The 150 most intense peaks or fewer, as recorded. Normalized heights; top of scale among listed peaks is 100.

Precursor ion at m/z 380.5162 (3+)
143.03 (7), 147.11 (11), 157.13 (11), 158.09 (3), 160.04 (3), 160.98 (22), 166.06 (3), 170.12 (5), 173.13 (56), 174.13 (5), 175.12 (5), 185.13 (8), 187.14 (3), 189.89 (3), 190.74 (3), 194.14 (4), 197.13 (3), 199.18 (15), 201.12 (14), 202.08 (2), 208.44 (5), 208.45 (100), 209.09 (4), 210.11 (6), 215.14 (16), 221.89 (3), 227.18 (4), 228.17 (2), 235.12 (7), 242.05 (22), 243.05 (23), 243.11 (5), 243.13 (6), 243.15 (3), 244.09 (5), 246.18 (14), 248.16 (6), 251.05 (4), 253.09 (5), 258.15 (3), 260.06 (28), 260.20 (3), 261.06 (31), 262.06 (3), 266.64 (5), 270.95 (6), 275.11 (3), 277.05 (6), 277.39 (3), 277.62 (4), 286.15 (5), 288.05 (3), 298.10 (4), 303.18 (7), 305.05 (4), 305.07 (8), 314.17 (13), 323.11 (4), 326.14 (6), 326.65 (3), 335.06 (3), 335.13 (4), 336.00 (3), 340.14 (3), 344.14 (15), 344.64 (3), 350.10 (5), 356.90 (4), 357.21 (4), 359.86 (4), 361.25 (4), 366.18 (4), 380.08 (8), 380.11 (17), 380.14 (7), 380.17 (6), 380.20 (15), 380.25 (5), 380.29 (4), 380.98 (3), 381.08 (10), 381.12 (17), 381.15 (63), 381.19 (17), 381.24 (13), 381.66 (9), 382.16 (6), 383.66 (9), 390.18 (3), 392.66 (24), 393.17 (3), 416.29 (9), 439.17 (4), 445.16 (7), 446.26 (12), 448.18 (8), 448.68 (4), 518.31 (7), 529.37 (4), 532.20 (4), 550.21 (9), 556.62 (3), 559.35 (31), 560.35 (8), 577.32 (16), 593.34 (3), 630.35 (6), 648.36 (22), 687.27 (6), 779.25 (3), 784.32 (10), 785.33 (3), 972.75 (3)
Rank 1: LLEPHC[+57.0215]FHS
Estimated confidence: 0.90
PTMs: carbamidomethylation on C6; Molecular formula: C51H74N14O14S; Precursor mass error: +3.3 ppm; Intensity explained: 12%; Source protein: Complement component C7 (C7, D3YXF5); Protein's organism: Mus musculus; Neutral mass: 1138.527 Da; Peptide ends: one end was not made by the enzyme; Residues the ladder does not order: H8-S9
Assignments: a2 = 199.18 | b2 = 227.18 | y2 = 243.11 | y5-H2O²⁺ = 335.13 | y5²⁺ = 344.14 | y5²⁺ 13C = 344.64 | y6-H2O²⁺ = 383.66 | y3 = 390.18 | y6²⁺ = 392.66 | y6²⁺ 13C = 393.17 | y7-H2O²⁺ = 448.18 | y7-H2O²⁺ 13C = 448.68 | y4-H2O = 532.20 | y4 = 550.21 | y5 = 687.27 | y6 = 784.32 | y6 13C = 785.33

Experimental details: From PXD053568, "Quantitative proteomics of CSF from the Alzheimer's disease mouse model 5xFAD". Taxon: Mus musculus. The study tests how amyloid pathology in the 5xFAD Alzheimer's disease mouse model changes the cerebrospinal fluid proteome, using an improved CSF collection method. CSF from 7-month-old 5xFAD mice and wild-type littermates (n = 5 each) was analysed by label-free LC-MS/MS with both data-dependent and data-independent acquisition. The sample: material: cerebrospinal fluid. The enzyme used for digestion was trypsin. Instrument = Q Exactive HF; fragmentation = HCD.